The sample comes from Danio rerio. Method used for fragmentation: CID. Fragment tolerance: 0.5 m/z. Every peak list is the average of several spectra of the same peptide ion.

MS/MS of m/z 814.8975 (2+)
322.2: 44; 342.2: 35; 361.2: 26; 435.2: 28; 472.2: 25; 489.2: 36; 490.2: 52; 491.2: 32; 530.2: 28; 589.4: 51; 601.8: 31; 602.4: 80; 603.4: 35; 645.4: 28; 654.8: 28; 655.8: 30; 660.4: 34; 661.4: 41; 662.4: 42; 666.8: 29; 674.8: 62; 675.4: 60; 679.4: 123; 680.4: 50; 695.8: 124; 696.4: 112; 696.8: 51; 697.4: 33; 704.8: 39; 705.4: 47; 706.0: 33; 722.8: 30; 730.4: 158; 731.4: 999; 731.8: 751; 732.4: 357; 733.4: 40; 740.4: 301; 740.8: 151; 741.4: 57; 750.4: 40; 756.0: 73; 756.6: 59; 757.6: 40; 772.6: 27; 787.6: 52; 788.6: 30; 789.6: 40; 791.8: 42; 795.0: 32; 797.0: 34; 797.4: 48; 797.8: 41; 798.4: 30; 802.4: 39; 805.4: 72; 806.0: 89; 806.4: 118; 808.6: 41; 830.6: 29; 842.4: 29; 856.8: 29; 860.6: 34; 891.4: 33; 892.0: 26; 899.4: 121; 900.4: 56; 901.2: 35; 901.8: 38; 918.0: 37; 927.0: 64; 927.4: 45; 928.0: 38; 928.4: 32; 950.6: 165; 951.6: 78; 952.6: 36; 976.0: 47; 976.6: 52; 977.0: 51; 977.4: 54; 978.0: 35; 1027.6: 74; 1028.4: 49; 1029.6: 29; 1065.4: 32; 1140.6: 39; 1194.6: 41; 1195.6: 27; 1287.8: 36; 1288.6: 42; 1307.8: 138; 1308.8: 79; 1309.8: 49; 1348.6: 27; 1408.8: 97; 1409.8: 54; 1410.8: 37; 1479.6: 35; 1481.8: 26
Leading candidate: IVEFLQGYDEITAM
P(correct): 99%
Modified residues: none
Molecular formula: C74H113N15O24S
Calculated monoisotopic mass: 1627.7804 Da
Share of listed intensity explained: 25%
Cleavages seen: 9 of 13
Fragment assignments: y3+ 322.2 | b3+ 342.2 | y4+ 435.2 | b5+ 602.4 | b5+ iso1 603.4 | y6-H2O+ 661.4 | y6+ 679.4 | y6+ iso1 680.4 | b6+ 730.4 | b7+ 787.6 | b7+ iso1 788.6 | parent-H2O++ 806.0 | y7+ 842.4 | y8+ 899.4 | y8+ iso1 900.4 | b8+ 950.6 | b8+ iso1 951.6 | y9+ 1027.6 | y9+ iso1 1028.4 | y10+ 1140.6 | b10+ 1194.6 | b10+ iso1 1195.6 | y11+ 1287.8 | b11+ 1307.8 | b11+ iso1 1308.8 | b12+ 1408.8 | b12+ iso1 1409.8